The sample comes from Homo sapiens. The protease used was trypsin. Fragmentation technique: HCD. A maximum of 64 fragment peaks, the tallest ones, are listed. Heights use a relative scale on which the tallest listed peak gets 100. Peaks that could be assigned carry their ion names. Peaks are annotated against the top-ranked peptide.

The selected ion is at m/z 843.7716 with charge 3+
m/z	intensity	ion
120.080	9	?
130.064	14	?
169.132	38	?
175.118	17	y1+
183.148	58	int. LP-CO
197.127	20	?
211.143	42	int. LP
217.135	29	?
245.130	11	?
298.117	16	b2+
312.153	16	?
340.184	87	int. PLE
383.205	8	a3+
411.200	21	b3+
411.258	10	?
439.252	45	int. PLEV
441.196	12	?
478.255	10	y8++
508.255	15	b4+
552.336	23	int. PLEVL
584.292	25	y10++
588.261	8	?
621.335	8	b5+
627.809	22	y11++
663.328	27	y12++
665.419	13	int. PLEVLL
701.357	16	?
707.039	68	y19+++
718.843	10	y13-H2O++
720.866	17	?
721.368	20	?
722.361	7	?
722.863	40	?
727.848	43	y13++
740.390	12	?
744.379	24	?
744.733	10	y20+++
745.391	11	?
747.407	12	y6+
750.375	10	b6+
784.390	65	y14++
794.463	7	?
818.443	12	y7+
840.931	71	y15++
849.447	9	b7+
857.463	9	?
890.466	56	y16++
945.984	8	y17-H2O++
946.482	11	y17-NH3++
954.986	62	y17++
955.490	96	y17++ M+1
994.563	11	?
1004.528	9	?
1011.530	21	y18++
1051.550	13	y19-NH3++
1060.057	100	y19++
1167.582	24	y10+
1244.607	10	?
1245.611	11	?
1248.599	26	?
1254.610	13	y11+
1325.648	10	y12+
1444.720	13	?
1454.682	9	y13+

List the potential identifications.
{"(pyro)-QWLPLEVLLEASPDHATSQQKR": "99%"}